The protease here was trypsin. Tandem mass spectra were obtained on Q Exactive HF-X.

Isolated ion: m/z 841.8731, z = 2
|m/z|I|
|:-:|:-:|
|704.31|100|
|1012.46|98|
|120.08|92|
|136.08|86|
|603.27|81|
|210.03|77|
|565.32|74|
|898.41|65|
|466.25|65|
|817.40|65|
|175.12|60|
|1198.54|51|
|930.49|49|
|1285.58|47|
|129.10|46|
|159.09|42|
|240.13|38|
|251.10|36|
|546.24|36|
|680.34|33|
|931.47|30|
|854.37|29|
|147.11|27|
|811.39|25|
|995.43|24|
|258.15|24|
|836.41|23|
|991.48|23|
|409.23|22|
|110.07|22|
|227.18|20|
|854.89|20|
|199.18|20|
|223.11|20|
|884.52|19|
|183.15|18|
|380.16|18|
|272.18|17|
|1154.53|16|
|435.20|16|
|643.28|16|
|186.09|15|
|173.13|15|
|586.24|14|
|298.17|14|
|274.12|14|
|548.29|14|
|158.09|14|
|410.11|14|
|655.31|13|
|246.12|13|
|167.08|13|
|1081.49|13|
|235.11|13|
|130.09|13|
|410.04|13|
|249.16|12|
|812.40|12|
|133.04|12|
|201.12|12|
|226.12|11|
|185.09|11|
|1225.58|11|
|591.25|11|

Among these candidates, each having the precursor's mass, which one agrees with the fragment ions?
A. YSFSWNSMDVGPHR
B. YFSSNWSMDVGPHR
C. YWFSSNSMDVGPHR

Chosen: A (YSFSWNSMDVGPHR). Matched b and y ions stand at 12 for A, 10 for B and 8 for C.

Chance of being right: 99%
Ion assignments:
ion	m/z
y9	1012.46
immonium F	120.08
immonium Y	136.08
y5	565.32
y8	898.41
y4	466.25
y1	175.12
y10	1198.54
y11	1285.58
immonium W	159.09
b2	251.10
y6	680.34
y7	811.39
y9-NH3	995.43
y3	409.23
immonium H	110.07
a2	223.11
b3-H2O	380.16
y11(2+)	643.28
int. SW	274.12
y5-NH3	548.29
y1-NH3	158.09
int. SW-CO	246.12
int. SF	235.11
y10-NH3(2+)	591.25